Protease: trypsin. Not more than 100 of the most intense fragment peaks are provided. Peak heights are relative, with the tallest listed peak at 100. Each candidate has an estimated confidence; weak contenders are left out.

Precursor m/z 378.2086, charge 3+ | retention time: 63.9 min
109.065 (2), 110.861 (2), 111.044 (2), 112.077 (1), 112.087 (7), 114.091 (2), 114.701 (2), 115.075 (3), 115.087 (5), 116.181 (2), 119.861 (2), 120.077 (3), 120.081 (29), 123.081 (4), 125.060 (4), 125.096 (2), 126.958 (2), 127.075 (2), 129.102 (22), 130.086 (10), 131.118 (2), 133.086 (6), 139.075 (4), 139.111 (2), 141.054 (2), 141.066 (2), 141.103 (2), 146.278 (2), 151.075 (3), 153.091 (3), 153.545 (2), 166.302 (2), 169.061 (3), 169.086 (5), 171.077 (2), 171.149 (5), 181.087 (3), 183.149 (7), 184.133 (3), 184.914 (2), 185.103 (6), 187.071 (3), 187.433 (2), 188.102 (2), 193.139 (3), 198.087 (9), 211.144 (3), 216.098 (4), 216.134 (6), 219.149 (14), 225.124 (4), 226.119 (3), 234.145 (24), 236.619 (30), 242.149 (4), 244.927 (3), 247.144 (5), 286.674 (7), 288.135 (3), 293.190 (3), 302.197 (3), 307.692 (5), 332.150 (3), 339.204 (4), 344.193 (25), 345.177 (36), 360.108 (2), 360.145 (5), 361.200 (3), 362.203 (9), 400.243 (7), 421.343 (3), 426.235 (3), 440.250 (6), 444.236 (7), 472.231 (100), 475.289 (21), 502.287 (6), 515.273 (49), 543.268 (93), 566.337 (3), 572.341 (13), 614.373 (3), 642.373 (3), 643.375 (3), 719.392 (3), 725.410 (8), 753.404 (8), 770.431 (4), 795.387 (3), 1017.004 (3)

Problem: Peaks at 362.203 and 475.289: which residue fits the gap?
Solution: gap=113.086; residue=leucine or isoleucine (L/I); residue mass=113.084

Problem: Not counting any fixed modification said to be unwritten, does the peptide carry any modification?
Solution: Modifications to report: none.

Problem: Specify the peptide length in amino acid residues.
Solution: A total of 10 residues.

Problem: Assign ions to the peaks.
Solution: 234.145 y2; 362.203 y3; 475.289 y4; 572.341 y5; 286.674 y5^2; 643.375 y6; 400.243 y7^2; 502.287 y9^2; 187.071 b2; 129.102 y1-H2O; 130.086 y1-NH3; 216.134 y2-H2O; 109.065 y2-NH3^2; 344.193 y3-H2O; 345.177 y3-NH3; 169.061 b2-H2O; 472.231 b4-H2O; 236.619 b4-H2O^2; 543.268 b5-H2O; 753.404 b7-H2O; 183.149 internal-PL-CO; 188.102 internal-QS-CO; 198.087 internal-QS-H2O; 211.144 internal-PL; 216.098 internal-QS; 242.149 internal-LQ; 339.204 internal-PLQ; 361.200 internal-GFR; 426.235 internal-PLQS; 112.087 Imm-R-NH3; 120.081 Imm-F

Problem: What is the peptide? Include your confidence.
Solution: EGFRAPLQSK - 99%

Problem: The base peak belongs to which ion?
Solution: Peak m/z 472.231 -> b4-H2O: the first 4 residues (EGFR), charge 1+ after loss of water.